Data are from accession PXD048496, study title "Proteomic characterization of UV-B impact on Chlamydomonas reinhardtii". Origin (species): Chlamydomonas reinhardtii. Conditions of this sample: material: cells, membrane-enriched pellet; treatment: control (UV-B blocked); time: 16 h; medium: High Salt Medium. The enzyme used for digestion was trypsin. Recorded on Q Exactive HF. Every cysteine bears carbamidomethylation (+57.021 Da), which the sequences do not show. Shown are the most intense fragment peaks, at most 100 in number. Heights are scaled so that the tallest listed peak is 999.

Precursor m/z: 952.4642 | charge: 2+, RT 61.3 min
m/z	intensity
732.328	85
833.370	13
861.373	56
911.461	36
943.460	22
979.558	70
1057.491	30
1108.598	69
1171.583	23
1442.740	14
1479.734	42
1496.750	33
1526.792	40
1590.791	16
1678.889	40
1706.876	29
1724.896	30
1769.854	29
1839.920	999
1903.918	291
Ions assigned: [(1590.791, "y13"), (732.328, "b6"), (861.373, "b7 +E"), (1057.491, "b9 +PV"), (979.558, "y9-CH4SO"), (1108.598, "y10-CH4SO"), (1526.792, "y13-CH4SO"), (1496.750, "b13-CH4SO"), (1706.876, "b15-CH4SO"), (943.460, "prec-H2O^2+"), (1903.918, "prec")]
Proposed peptide: (fo)-GIDRFDEPVLSM(ox)RPLD [speculative]
Precursor neutral mass: 1902.914 Da